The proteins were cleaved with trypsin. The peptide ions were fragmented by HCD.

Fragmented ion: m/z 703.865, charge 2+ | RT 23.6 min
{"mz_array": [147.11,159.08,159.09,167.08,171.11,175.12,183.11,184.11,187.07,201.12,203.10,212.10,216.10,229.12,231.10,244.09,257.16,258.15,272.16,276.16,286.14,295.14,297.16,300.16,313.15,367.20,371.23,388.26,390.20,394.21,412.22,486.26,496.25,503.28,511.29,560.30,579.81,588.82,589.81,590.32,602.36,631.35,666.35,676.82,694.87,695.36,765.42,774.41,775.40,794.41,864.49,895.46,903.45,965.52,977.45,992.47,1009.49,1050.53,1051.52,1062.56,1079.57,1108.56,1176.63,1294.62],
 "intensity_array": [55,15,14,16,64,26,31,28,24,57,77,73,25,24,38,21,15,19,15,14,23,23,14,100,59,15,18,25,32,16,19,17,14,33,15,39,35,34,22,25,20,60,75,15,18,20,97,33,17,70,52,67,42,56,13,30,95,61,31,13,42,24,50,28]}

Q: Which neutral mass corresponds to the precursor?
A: 1405.715 Da [(m/z − 1.00728) × 2].

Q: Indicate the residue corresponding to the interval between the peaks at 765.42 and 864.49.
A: The interval measures 99.07 and matches valine (V), residue mass 99.07.

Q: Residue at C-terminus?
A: It is lysine (K).

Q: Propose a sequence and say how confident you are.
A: TEPNTVVYINEK, 99%

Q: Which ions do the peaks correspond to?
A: 147.11 [y(1)] | 203.10 [a(2)] | 231.10 [b(2)] | 258.15 [y(2)-H2O] | 276.16 [y(2)] | 295.14 [internal PNT-H2O] | 300.16 [a(3)] | 313.15 [internal PNT] | 390.20 [y(3)] | 412.22 [internal PNTV] | 486.26 [y(4)-NH3] | 503.28 [y(4)] | 511.29 [internal PNTVV] | 579.81 [y(10)-H2O++] | 588.82 [y(10)++] | 666.35 [y(5)] | 765.42 [y(6)] | 864.49 [y(7)] | 1079.57 [y(9)] | 1176.63 [y(10)]

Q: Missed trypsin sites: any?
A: Zero.

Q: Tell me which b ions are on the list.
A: b2.

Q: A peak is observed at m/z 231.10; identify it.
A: At m/z 231.10 the ion is b(2), which denotes the first 2 residues (TE), charge 1+.

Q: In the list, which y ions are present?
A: y1, y2, y3, y4, y5, y6, y7, y9 and y10.